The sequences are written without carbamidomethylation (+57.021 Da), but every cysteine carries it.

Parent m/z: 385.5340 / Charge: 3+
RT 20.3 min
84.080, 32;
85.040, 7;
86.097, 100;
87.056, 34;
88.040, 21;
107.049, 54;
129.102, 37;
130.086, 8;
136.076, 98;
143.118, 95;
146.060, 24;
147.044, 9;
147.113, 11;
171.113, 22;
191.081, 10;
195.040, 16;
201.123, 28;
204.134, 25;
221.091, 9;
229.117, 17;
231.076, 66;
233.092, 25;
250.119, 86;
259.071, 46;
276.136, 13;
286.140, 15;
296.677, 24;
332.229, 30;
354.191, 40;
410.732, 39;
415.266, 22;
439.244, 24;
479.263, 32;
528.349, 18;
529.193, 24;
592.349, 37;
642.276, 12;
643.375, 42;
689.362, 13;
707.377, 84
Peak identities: [(84.08, "Imm-K-NH3"), (86.10, "Imm-L/I"), (87.06, "a1"), (88.04, "Imm-D"), (129.10, "y1-H2O"), (130.09, "y1-NH3"), (136.08, "Imm-Y"), (143.12, "int GL-CO"), (147.11, "y1"), (171.11, "int GL"), (201.12, "int LD-CO"), (204.13, "y2"), (221.09, "int YG"), (229.12, "int LD"), (250.12, "a2"), (276.14, "int M[+15.9949]K"), (286.14, "int GLD"), (296.68, "y5++"), (332.23, "y3"), (354.19, "y6++"), (410.73, "y7++"), (415.27, "y4-CH4SO"), (439.24, "y8++"), (479.26, "y4"), (528.35, "y5-CH4SO"), (592.35, "y5"), (643.38, "y6-CH4SO"), (689.36, "y6-H2O"), (707.38, "y6")]
Candidates:
#1 NYGLDLM[+15.9949]KGK [almost certain]
Modified residues: oxidation on M7
Chemical formula: C50H83N13O16S
Theoretical neutral mass: 1153.5801 Da
Share of listed intensity explained: 78%
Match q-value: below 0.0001
Precursor neutral mass: 1153.580 Da
Residues whose order the peaks leave open: N1-Y2

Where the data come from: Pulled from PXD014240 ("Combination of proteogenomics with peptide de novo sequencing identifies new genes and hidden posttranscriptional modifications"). This one is from Sordaria macrospora. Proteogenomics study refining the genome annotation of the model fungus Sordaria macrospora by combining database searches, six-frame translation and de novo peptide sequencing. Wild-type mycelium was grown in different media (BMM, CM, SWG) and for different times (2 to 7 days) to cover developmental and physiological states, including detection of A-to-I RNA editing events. Experimental condition: strain: R19027 (wild type); genotype: wild type; genome: PRJNA391581; material: mycelium; time: 7 days; medium: BMM liquid medium; method: trypsin digestion, pH 8. Enzyme: trypsin.